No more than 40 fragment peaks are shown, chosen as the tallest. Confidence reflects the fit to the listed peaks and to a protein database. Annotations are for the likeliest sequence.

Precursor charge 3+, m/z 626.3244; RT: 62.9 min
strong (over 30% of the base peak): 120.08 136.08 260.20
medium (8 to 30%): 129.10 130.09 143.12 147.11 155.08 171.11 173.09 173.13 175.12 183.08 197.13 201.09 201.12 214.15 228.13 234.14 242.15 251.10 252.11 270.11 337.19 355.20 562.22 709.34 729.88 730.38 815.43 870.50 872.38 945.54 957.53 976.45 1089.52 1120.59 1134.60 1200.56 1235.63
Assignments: 147.11: y_1 +K; 260.20: y_2 +L; 870.50: y_7; 957.53: y_8 +S; 1120.59: y_9 +Y; 1235.63: y_10 +D; 201.09: b_2 +EA; 129.10: y_1-18; 130.09: y_1-17; 729.88: y_12-18^2; 730.38: y_12-17^2; 183.08: b_2-18; 270.11: b_3-18; 173.09: a_2; 173.13: internal SI-28; 201.12: internal SI; 214.15: internal IQ-28; 242.15: internal IQ; 251.10: internal YS; 136.08: Imm-Y
Top candidate: EASIQIDYSPLREDLK (0.90)
Mods: none; Share of listed intensity explained: 61%; Bond coverage: 7 of 15; Observed mass: 1875.951 Da; Stretches of unproven order: E1-A2, S3-I6, P10-D14

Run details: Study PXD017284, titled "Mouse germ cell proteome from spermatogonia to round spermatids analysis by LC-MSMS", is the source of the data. The origin of the sample is Mus musculus. The sample: material: male germ cells; time: round spermatids; fraction: fraction 1. Digestion was done with trypsin. Precursors were fragmented using HCD; instrument: Q Exactive HF.